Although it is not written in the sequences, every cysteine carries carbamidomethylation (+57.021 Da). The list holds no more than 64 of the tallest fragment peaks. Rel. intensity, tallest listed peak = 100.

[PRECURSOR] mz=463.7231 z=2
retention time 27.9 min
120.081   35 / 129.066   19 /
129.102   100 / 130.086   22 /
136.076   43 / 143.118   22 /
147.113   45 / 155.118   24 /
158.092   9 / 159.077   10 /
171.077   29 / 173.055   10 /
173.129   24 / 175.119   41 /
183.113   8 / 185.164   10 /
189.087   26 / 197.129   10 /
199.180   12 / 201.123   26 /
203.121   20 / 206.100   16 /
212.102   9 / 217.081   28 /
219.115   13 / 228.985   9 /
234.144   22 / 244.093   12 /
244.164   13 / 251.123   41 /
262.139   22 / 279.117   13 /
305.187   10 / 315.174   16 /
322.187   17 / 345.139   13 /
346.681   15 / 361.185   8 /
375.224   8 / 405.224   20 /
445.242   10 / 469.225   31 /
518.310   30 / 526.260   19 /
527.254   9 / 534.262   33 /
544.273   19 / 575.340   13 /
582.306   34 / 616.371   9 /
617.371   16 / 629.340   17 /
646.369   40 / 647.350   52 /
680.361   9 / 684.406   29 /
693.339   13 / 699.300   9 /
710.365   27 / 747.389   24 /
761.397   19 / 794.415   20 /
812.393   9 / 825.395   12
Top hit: TDQIM(+15.99)FR
Conf.: confident
Theoretical neutral mass: 925.4328 Da | Cleavages seen: 6 of 6 | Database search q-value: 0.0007
Labelled peaks: immonium F (120.081), y1-17 (158.092), y1 (175.119), a2 (189.087), b2 (217.081), y2 (322.187), b3 (345.139), y3-64 (405.224), y3 (469.225), y4-64 (518.310), y4 (582.306), y5-64 (646.369), y5-17 (693.339), y5 (710.365), y6-64 (761.397), y6 (825.395)

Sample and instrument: Conditions of this sample: organism: Metallosphaera javensis and Candidatus Micrarchaeota ARM-1; material: whole cells; treatment: co-culture with symbiont ARM-1. The peptides come from proteins digested with trypsin. MS instrument: Orbitrap Exploris 480 | fragmentation: HCD.